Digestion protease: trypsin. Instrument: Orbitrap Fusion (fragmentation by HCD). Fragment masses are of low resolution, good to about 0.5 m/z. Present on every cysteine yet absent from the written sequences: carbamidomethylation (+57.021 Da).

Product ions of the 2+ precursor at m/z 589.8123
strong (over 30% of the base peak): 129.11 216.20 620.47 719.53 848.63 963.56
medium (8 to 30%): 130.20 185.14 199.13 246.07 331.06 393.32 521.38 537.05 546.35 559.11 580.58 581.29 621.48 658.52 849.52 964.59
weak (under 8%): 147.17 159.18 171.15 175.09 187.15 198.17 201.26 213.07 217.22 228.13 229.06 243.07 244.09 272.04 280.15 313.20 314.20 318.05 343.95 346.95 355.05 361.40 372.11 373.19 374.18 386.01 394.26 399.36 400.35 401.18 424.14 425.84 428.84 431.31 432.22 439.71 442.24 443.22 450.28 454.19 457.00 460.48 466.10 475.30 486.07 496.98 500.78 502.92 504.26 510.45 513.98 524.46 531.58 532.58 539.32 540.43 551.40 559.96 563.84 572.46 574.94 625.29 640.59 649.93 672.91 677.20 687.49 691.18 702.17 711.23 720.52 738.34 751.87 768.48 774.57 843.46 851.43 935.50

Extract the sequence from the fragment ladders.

Since the precursor at m/z 589.8123 has charge 2+, its neutral mass is 1177.610 Da.

The y-ion series, read from the C-terminus, with a start of 19.018 (water plus a proton):
y2 246.07: +227.05 = perhaps A + R, or K/Q + V, or L/I + N (order unknown)
y3 393.32: +147.25 = F
y4 521.38: +128.06 = K/Q
y5 620.47: +99.09 = V
y6 719.53: +99.06 = V
y7 848.63: +129.10 = E
y8 963.56: +114.93 = D
From: last y ion; to: whole peptide (MH+); difference: 215.06 = perhaps K/Q + S, or N + T (order unknown)

b series, N-terminal end first, starting from the mass of a proton (1.007):
b2 216.20: +215.19 = perhaps K/Q + S, or N + T (order unknown)
b3 331.06: +114.86 = D
b? 658.52: +327.46 = an unresolved gap

From these steps alone: [gap 215.19]DEVV(K/Q)F[gap 227.05].

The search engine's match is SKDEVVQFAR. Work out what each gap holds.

SK weighs 215.127, for the gap of 215.19.
AR weighs 227.138, for the gap of 227.05.
Its calculated mass is 1177.609 Da, and the precursor gives 1177.610.

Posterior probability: 0.99
Annotated peaks:
198.17 → b2-H2O
199.13 → b2-NH3
216.20 → b2
246.07 → y2
313.20 → b3-H2O
331.06 → b3
393.32 → y3
442.24 → b4-H2O
521.38 → y4
546.35 → y9++
620.47 → y5
621.48 → y5 isotope
658.52 → b6
719.53 → y6
720.52 → y6 isotope
768.48 → b7-H2O
848.63 → y7
849.52 → y7 isotope
963.56 → y8
964.59 → y8 isotope